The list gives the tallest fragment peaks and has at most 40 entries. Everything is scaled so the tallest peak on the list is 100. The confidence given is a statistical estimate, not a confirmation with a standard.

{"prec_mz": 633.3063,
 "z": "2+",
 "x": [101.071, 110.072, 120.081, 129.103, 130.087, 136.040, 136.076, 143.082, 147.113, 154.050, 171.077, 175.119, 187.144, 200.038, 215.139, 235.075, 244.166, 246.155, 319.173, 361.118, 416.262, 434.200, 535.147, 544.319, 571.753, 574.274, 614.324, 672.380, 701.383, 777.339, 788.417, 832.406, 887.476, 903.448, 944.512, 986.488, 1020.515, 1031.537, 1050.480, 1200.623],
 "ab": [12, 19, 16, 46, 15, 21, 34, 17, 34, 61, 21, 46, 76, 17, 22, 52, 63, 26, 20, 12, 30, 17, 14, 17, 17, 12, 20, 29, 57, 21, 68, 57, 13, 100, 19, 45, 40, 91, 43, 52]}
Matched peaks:
1031.537,y10
788.417,y7
701.383,y6
235.075,b2
129.103,y1-H2O
147.113,y1
171.077,b2-CH4SO
944.512,y9
130.087,y1-NH3
887.476,y8
361.118,b4-H2O
101.071,immonium Q
Leading candidate: SM[Oxidation]SGVSPQSELK
Probability: 0.99
PTMs: oxidation on M2; Formula: C51H88N14O21S; Theoretical neutral mass: 1264.5969 Da; Share of listed intensity explained: 32%; Bond coverage: 6 of 11; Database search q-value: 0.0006; Organism: Trypanosoma brucei; Neutral mass: 1264.598 Da; Residues whose order the peaks leave open: S1-M2, P7-L11

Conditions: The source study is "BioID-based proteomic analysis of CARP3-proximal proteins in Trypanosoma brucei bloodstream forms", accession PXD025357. The sample under study is from Trypanosoma brucei. Recorded for this sample: material: cells; time: bloodstream form. The peptides come from proteins digested with trypsin. Instrument for these spectra: Q Exactive. The software merged each recognised isotope cluster into one peak at charge 1.